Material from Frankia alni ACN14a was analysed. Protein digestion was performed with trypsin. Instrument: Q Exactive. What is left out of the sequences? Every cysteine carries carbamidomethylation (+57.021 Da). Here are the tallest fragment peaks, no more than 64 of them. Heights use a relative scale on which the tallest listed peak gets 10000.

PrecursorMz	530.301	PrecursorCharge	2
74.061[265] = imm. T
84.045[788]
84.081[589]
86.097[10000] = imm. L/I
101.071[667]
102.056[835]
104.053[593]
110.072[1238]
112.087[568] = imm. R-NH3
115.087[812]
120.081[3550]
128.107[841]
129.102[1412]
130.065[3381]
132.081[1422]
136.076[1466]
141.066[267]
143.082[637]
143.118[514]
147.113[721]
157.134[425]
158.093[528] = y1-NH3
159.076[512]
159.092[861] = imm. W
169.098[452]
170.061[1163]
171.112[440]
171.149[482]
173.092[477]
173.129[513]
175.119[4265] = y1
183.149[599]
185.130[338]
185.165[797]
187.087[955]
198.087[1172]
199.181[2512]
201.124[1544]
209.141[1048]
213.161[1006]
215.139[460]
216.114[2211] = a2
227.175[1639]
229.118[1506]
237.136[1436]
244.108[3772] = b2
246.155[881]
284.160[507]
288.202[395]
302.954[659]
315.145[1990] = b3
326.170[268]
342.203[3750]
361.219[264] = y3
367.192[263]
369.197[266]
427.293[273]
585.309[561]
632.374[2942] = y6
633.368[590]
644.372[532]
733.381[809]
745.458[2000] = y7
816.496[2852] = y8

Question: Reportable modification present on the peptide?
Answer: No, none.

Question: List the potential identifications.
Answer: GWALTGISVR [0.99]

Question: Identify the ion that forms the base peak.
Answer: m/z 86.097 corresponds to imm. L/I, i.e. the immonium ion of leucine or isoleucine.